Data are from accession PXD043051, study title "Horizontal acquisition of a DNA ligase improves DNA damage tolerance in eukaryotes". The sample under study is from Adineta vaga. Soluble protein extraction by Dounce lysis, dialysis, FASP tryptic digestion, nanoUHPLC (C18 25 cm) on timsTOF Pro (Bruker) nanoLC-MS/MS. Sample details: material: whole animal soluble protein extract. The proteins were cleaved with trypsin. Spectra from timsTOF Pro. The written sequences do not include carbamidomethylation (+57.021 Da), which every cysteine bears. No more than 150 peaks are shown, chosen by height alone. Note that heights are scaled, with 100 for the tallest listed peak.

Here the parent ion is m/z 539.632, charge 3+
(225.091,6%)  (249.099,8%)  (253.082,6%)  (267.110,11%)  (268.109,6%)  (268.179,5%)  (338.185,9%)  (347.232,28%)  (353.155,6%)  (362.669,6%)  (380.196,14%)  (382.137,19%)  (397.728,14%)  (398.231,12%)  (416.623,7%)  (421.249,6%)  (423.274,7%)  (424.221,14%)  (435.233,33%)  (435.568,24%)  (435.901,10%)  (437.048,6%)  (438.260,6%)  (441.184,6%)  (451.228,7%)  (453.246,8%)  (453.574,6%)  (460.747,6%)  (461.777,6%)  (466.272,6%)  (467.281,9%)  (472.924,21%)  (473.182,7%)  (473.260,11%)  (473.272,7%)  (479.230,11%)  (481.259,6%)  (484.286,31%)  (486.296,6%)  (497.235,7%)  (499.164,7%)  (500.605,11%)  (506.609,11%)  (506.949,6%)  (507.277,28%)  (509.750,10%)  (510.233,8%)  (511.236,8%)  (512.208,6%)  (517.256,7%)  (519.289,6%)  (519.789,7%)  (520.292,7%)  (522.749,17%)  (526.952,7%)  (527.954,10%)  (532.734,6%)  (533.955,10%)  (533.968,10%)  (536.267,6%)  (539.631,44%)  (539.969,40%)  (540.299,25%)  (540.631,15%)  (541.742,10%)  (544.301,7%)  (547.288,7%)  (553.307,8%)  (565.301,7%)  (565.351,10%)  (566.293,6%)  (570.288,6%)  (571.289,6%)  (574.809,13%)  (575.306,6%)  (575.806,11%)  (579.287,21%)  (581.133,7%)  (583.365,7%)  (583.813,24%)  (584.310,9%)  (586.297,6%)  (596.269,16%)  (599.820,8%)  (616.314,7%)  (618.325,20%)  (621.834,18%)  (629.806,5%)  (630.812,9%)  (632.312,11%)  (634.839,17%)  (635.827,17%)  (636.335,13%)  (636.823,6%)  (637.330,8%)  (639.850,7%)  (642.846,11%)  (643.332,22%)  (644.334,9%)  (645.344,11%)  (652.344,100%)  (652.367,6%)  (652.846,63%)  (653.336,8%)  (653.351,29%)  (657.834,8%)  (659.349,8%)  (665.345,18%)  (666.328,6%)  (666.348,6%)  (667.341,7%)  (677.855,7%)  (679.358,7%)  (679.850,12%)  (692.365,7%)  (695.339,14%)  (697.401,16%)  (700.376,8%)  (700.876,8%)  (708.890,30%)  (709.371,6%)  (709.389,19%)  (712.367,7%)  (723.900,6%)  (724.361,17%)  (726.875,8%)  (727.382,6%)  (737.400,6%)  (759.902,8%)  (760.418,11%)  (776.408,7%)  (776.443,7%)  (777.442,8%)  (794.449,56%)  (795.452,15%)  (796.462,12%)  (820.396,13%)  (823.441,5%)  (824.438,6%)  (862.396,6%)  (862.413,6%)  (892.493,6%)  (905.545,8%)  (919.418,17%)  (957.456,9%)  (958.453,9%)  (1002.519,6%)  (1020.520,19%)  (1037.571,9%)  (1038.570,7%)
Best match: VTIHEDKPNVHSLK
Estimated confidence: firm
Modifications: none; Elemental formula: C71H117N21O22; Cleavages seen: 12 of 13; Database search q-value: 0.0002; Precursor neutral mass: 1615.874 Da; Residues whose order the peaks leave open: L13-K14
Ions assigned:
y(3) 347.232
y(4) 484.286
y(5) 583.365
y(6) 697.401
y(7) 794.449
y(7) 2+ 397.728
y(8) 2+ 461.777
y(9) 1037.571
y(9) 2+ 519.289
y(10) 2+ 583.813
y(11) 2+ 652.344
y(11) 3+ 435.233
y(12) 2+ 708.890
y(12) 3+ 472.924
y(13) 3+ 506.609
b(6) 695.339
b(7) 823.441
b(8) 2+ 460.747
b(11) 2+ 635.827
b(12) 2+ 679.358
y(4)-H2O 466.272
y(5)-H2O 565.351
y(7)-H2O 776.443
y(7)-NH3 777.442
y(10)-H2O 2+ 574.809
y(11)-H2O 2+ 643.332
y(12)-NH3 2+ 700.376
b(13)-H2O 2+ 726.875
a(6) 667.341
parent-NH3 3+ 533.955
parent 3+ 539.631
int HSL 338.185
int IHE 380.196
int HED 382.137
int HEDK 510.233
y(7) 2+ M+1 398.231
y(11) 3+ M+1 435.568
y(11) 3+ M+2 435.901
y(12) 3+ M+1 473.260
y(13) 3+ M+1 506.949
y(9) 2+ M+1 519.789
y(9) 2+ M+2 520.292
parent 3+ M+1 539.969
parent 3+ M+2 540.299
parent 3+ M+3 540.631
y(10)-H2O 2+ M+1 575.306
y(10) 2+ M+1 584.310
y(11) 2+ M+1 652.846
y(11) 2+ M+2 653.351
y(12)-NH3 2+ M+1 700.876
y(12) 2+ M+1 709.389
b(13)-H2O 2+ M+1 727.382
y(7) M+1 795.452
y(7) M+2 796.462
b(7) M+1 824.438
y(9) M+1 1038.570